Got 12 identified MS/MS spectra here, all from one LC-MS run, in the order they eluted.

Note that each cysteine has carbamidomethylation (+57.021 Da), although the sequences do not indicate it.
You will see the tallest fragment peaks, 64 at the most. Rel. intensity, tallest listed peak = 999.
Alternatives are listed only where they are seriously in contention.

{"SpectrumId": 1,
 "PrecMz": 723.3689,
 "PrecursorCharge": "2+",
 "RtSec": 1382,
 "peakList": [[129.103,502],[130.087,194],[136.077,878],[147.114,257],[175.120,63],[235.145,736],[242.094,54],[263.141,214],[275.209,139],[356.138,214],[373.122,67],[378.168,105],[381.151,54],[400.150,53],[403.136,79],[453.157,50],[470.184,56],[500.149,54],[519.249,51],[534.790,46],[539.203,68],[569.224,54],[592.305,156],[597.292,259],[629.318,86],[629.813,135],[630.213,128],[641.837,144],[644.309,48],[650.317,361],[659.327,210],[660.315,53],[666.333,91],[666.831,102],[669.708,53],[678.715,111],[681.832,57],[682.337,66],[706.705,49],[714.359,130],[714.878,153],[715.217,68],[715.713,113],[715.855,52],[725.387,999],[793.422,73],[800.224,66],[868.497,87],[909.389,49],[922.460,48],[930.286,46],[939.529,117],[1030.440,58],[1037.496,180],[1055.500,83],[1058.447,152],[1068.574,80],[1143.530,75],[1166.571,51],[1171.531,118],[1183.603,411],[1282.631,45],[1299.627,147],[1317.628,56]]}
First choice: YVDEASKNELKK and a sodium ion in place of a proton (+21.982 Da), position not fixed by the fragments
Confidence: 90%
Organism: Candida albicans | Precursor neutral mass: 1444.723 Da
Peak assignments:
147.114	y1+
275.209	y2+
868.497	y7+
939.529	y8+
1068.574	y9+
534.790	y9++
1183.603	y10+
592.305	y10++
641.837	y11++
263.141	b2+
378.168	b3+
1058.447	b9+
1171.531	b10+
1299.627	b11+
650.317	b11++
129.103	y1-H2O+
130.087	y1-NH3+
1166.571	y10-NH3+
235.145	a2+
1143.530	a10+
714.359	p-H2O++
136.077	imm(Y)

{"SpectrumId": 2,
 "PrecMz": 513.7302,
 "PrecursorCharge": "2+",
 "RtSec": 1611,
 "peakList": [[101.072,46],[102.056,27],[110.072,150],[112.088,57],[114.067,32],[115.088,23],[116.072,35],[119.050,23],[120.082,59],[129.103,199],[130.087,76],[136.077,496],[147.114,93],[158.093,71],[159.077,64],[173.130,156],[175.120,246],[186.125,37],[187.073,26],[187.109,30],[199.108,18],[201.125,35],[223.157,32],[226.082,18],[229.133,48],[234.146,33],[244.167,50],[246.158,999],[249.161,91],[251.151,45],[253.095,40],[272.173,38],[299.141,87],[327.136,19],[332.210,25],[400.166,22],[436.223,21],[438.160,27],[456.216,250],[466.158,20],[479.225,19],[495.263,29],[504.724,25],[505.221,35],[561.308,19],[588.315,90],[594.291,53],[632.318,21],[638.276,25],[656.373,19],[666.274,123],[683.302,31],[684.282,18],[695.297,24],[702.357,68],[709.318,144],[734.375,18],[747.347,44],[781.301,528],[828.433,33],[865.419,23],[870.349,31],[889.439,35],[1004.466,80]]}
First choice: DAQESLDAR with a sodium ion in place of a proton (+21.982 Da); the site is not settled
Confidence: 90%
Organism: Candida albicans | Precursor neutral mass: 1025.446 Da
Peak assignments:
175.120	y1+
246.158	y2+
561.308	y5+
456.216	y8++
187.073	b2+
466.158	b4+
666.274	b6+
781.301	b7+
158.093	y1-NH3+
229.133	y2-NH3+
695.297	y6-NH3+
159.077	a2+
438.160	a4+
638.276	a6+
504.724	p-H2O++
505.221	p-NH3++
173.130	internal SL-CO
201.125	internal SL
101.072	imm(Q)
112.088	imm(R-NH3)

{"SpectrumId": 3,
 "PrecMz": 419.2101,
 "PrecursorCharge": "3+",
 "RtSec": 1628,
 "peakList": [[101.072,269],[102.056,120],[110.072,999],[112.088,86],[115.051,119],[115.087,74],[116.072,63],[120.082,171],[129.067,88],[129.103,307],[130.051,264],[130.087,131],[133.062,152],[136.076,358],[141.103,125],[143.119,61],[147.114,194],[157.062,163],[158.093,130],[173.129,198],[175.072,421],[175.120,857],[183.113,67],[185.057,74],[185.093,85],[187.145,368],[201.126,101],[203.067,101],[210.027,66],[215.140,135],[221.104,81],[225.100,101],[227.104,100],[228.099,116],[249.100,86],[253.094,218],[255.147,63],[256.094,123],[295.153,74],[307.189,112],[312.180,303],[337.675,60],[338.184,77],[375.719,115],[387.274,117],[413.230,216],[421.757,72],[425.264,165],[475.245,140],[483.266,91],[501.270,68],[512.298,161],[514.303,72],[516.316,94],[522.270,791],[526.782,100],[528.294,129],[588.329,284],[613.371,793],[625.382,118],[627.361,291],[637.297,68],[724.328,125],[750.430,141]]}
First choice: DSSSQHPELVR with an M+1 precursor
Confidence: 99%
Organism: Candida albicans | Precursor neutral mass: 1254.608 Da (M+1 peak)
Peak assignments:
175.120	y1+
387.274	y3+
516.316	y4+
613.371	y5+
307.189	y5++
750.430	y6+
375.719	y6++
483.266	y8++
526.782	y9++
203.067	b2+
158.093	y1-NH3+
185.057	b2-H2O+
175.072	a2+
101.072	imm(Q)
102.056	imm(E)
110.072	imm(H)
112.088	imm(R-NH3)

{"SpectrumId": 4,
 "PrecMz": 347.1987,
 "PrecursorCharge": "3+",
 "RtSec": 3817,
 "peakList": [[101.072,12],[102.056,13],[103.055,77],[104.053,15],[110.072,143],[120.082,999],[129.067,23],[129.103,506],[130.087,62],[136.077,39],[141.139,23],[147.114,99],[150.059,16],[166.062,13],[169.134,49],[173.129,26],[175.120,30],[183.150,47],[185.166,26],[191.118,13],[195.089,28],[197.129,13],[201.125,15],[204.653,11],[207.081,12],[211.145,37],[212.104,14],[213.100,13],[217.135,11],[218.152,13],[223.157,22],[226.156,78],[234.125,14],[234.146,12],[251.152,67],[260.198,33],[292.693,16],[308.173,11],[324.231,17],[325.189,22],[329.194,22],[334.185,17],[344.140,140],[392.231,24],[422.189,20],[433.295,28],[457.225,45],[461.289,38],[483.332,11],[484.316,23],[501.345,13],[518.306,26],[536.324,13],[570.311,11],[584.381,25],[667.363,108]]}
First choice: FPKPILHGM
Confidence: 95%
Organism: Candida albicans | Precursor neutral mass: 1038.574 Da | Cleavage: one end was not made by the enzyme
Peak assignments:
150.059	y1+
207.081	y2+
344.140	y3+
457.225	y4+
570.311	y5+
667.363	y6+
334.185	y6++
217.135	a2+
183.150	internal PI-CO
195.089	internal HG
211.145	internal PI
223.157	internal LH-CO
226.156	internal PK
251.152	internal LH
308.173	internal LHG
324.231	internal PIL
461.289	internal PILH
104.053	imm(M)
110.072	imm(H)
120.082	imm(F)

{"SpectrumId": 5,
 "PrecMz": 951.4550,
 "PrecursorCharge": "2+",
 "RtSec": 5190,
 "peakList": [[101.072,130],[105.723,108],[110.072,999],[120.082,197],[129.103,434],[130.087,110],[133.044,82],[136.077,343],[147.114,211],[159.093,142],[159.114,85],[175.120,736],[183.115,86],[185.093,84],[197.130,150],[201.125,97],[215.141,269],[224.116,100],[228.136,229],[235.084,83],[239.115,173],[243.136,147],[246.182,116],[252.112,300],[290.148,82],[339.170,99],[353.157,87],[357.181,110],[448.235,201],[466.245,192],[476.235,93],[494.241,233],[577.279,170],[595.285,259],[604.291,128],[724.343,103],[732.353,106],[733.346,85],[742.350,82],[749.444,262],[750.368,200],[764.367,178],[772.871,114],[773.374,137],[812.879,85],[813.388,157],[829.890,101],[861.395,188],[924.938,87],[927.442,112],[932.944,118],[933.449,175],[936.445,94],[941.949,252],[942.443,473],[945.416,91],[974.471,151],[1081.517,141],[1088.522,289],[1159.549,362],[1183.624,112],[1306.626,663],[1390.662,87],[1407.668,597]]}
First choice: EINHTFANLEQWQDR with an M+1 precursor
Confidence: 99%
Precursor neutral mass: 1900.895 Da (M+1 peak)
Peak assignments:
175.120	y1+
290.148	y2+
604.291	y4+
732.353	y5+
861.395	y6+
974.471	y7+
1088.522	y8+
1159.549	y9+
1306.626	y10+
1407.668	y11+
772.871	y12++
829.890	y13++
243.136	b2+
357.181	b3+
494.241	b4+
595.285	b5+
742.350	b6+
813.388	b7+
927.442	b8+
1390.662	y11-NH3+
764.367	y12-NH3++
339.170	b3-H2O+
476.235	b4-H2O+
577.279	b5-H2O+
724.343	b6-H2O+
733.346	b12-H2O++
215.141	a2+
466.245	a4+
941.949	p-H2O++
942.443	p-NH3++
224.116	internal NH-CO
228.136	internal IN
239.115	internal HT
252.112	internal NH
353.157	internal NHT
101.072	imm(Q)
110.072	imm(H)
120.082	imm(F)
159.093	imm(W)
773.374	y12++ isotope

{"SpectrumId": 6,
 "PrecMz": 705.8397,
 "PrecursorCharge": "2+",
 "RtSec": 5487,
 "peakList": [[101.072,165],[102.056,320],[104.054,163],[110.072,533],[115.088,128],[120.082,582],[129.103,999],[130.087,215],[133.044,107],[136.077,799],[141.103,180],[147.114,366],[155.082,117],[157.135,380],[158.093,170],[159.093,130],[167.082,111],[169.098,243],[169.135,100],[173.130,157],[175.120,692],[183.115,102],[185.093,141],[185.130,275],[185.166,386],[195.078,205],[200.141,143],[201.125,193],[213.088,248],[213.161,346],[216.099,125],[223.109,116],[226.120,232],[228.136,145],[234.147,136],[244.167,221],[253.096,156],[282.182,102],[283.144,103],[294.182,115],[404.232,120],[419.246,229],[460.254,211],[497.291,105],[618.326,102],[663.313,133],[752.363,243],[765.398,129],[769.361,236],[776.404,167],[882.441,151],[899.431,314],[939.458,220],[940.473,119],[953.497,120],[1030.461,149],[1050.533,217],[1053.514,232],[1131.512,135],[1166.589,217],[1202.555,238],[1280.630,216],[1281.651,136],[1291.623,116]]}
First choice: ETEPAIFDCISK with an M+1 precursor
Confidence: 99%
Organism: Candida albicans | Precursor neutral mass: 1409.665 Da (M+1 peak)
Peak assignments:
147.114	y1+
234.147	y2+
769.361	y6+
882.441	y7+
1050.533	y9+
1280.630	y11+
129.103	y1-H2O+
130.087	y1-NH3+
213.088	b2-H2O+
102.056	a1+
120.082	imm(F)
133.044	imm(C(cam))

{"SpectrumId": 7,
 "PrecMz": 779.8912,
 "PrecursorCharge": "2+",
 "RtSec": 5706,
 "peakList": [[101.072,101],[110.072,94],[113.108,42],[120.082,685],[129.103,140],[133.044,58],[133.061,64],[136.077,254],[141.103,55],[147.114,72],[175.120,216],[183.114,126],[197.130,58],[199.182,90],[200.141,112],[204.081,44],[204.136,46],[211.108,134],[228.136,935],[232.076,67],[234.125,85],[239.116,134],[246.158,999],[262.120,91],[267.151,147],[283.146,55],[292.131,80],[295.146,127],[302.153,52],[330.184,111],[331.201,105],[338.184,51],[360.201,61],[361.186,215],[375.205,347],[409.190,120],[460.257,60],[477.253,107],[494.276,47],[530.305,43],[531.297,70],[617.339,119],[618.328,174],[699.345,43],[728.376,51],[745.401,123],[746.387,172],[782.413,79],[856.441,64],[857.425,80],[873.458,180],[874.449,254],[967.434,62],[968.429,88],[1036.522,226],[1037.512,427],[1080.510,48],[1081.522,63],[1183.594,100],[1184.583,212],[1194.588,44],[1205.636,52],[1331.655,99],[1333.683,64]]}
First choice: LNFFYQQSAVN(+0.98)AR
Confidence: 99%
Organism: Candida albicans | Precursor neutral mass: 1557.768 Da
Peak assignments:
175.120	y1+
246.158	y2+
361.186	y3+
460.257	y4+
531.297	y5+
618.328	y6+
746.387	y7+
874.449	y8+
1037.512	y9+
1184.583	y10+
1331.655	y11+
228.136	b2+
375.205	b3+
728.376	y7-H2O+
856.441	y8-H2O+
857.425	y8-NH3+
211.108	b2-NH3+
1081.522	b9-H2O+
200.141	a2+
234.125	internal NF-CO
262.120	internal NF
267.151	internal FF-CO
292.131	internal YQ
295.146	internal FF
409.190	internal NFF
101.072	imm(Q)
120.082	imm(F)
136.077	imm(Y)

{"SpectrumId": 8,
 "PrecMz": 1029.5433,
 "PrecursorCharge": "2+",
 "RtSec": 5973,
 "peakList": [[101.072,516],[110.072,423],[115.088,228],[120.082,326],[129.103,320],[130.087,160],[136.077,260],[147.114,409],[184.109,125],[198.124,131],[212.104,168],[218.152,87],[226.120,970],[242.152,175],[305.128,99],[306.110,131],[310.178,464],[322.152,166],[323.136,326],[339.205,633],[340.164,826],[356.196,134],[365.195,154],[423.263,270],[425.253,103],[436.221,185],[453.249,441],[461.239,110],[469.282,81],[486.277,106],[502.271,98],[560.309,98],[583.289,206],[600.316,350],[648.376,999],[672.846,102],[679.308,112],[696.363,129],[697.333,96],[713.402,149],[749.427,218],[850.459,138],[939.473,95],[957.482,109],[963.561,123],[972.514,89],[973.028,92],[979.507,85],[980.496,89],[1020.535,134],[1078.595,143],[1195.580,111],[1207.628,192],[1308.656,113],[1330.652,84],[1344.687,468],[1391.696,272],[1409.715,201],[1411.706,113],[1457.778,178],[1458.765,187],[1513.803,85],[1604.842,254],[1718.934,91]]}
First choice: NPQIFIHEDTLTPQLYK with an M+1 precursor
Confidence: 99%
Organism: Candida albicans | Precursor neutral mass: 2057.072 Da (M+1 peak)
Peak assignments:
147.114	y1+
310.178	y2+
423.263	y3+
648.376	y5+
749.427	y6+
963.561	y8+
1207.628	y10+
1344.687	y11+
672.846	y11++
1457.778	y12+
1604.842	y13+
212.104	b2+
340.164	b3+
453.249	b4+
600.316	b5+
713.402	b6+
850.459	b7+
979.507	b8+
1195.580	b10+
1308.656	b11+
1409.715	b12+
129.103	y1-H2O+
130.087	y1-NH3+
322.152	b3-H2O+
323.136	b3-NH3+
436.221	b4-NH3+
583.289	b5-NH3+
1391.696	b12-H2O+
184.109	a2+
425.253	a4+
1020.535	p-NH3++
198.124	internal PQ-CO
226.120	internal PQ
242.152	internal QI
339.205	internal PQI
486.277	internal PQIF
502.271	internal PQLY
101.072	imm(Q)
110.072	imm(H)
120.082	imm(F)
136.077	imm(Y)

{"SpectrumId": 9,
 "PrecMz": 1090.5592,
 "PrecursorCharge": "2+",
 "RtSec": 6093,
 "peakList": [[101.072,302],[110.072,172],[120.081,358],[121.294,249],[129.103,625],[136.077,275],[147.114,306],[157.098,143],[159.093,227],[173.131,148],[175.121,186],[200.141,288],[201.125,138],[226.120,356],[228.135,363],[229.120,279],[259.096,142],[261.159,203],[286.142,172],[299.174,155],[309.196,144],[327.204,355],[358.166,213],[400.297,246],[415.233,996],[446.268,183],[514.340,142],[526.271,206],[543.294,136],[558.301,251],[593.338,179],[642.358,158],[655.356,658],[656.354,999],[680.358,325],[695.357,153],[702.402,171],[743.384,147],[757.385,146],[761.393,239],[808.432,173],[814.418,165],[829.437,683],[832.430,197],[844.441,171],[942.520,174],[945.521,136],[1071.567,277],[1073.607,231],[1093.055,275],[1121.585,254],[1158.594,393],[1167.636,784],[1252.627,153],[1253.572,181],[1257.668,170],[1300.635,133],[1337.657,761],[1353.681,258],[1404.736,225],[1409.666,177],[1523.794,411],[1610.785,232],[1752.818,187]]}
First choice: QVVEEAPQMPGALPDEVIEK with an M+1 precursor
Confidence: 85%
Organism: Candida albicans | Precursor neutral mass: 2179.104 Da (M+1 peak)
Peak assignments:
147.114	y1+
829.437	y7+
942.520	y8+
1167.636	y11+
1523.794	y14+
228.135	b2+
327.204	b3+
129.103	y1-H2O+
309.196	b3-H2O+
101.072	a1+
200.141	a2+
226.120	internal PGA
358.166	internal VEE

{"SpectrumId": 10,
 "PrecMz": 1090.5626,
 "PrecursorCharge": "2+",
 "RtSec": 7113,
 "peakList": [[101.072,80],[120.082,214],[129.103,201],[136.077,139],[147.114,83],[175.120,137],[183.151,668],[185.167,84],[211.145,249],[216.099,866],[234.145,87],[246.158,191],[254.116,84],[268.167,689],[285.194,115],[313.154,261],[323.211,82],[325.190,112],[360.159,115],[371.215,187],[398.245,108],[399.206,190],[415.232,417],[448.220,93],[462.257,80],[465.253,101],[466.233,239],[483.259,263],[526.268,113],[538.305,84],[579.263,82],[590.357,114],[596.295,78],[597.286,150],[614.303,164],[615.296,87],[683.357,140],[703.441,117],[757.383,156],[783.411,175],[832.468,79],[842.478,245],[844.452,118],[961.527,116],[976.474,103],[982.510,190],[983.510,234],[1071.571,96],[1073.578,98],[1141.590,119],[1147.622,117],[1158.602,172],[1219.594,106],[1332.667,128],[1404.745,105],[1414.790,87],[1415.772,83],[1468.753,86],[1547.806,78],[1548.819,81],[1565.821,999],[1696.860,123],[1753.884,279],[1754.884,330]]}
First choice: TNPIGMPSSFSVEELKDLSK with an M+1 precursor
Confidence: 99%
Organism: Candida albicans | Precursor neutral mass: 2179.111 Da (M+1 peak)
Peak assignments:
147.114	y1+
234.145	y2+
462.257	y4+
590.357	y5+
703.441	y6+
832.468	y7+
961.527	y8+
1147.622	y10+
1468.753	y13+
1565.821	y14+
783.411	y14++
1696.860	y15+
1753.884	y16+
982.510	y18++
216.099	b2+
313.154	b3+
483.259	b5+
614.303	b6+
129.103	y1-H2O+
1547.806	y14-H2O+
465.253	b5-H2O+
466.233	b5-NH3+
596.295	b6-H2O+
183.151	internal PI-CO
211.145	internal PI
268.167	internal PIG
325.190	internal NPI
399.206	internal PIGM
120.082	imm(F)
1548.819	y14-H2O+ isotope
1754.884	y16+ isotope

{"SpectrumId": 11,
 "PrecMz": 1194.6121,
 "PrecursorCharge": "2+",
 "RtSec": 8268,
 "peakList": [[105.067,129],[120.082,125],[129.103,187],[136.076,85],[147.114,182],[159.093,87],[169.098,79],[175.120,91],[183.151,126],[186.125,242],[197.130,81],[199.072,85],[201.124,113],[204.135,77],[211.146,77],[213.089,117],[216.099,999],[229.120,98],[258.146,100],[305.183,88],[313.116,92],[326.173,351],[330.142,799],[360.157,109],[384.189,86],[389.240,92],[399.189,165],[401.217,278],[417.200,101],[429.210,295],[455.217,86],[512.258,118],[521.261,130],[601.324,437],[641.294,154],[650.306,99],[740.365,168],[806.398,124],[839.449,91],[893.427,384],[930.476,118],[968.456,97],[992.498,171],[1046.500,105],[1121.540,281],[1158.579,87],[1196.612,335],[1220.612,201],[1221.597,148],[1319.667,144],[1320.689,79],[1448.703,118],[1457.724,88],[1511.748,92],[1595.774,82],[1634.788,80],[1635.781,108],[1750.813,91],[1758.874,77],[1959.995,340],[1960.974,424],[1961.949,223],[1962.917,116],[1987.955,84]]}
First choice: LDTSIVDEDKLLDSLEPDLEK with an M+1 precursor
Confidence: 90%
Organism: Candida albicans | Precursor neutral mass: 2387.210 Da (M+1 peak)
Peak assignments:
147.114	y1+
389.240	y3+
601.324	y5+
930.476	y8+
1158.579	y10+
1758.874	y15+
229.120	b2+
417.200	b4+
1457.724	b13+
129.103	y1-H2O+
258.146	y2-H2O+
399.189	b4-H2O+
201.124	a2+

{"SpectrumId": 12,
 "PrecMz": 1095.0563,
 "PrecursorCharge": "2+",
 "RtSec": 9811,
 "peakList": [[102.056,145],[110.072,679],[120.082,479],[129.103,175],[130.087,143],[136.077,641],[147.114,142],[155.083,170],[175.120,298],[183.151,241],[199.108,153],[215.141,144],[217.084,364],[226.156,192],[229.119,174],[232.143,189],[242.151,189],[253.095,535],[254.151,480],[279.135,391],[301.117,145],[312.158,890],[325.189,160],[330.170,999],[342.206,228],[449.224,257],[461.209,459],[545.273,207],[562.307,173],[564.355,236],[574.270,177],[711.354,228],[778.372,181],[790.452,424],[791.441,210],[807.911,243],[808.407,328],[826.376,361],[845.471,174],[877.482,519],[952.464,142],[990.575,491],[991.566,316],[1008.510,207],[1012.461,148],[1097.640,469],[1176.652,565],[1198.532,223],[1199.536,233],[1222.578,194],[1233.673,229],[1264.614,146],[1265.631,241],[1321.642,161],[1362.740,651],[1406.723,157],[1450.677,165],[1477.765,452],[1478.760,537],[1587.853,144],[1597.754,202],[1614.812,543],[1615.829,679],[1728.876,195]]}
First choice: DTIMIHDWWLSPELYLR with an M+1 precursor
Confidence: 99%
Organism: Candida albicans | Precursor neutral mass: 2188.098 Da (M+1 peak)
Peak assignments:
175.120	y1+
564.355	y4+
790.452	y6+
877.482	y7+
990.575	y8+
1176.652	y9+
1362.740	y10+
1477.765	y11+
1614.812	y12+
807.911	y12++
217.084	b2+
330.170	b3+
461.209	b4+
711.354	b6+
826.376	b7+
1012.461	b8+
1198.532	b9+
312.158	b3-H2O+
215.141	internal TI
253.095	internal HD
102.056	imm(E)
110.072	imm(H)
136.077	imm(Y)
808.407	y12++ isotope
1199.536	b9+ isotope
1478.760	y11+ isotope
1615.829	y12+ isotope

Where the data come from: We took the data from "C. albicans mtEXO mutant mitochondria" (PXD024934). The sample under study is from Candida albicans. The protein sample was treated with trypsin for digestion. Fragmentation was carried out by HCD, with LTQ Orbitrap Elite as the instrument.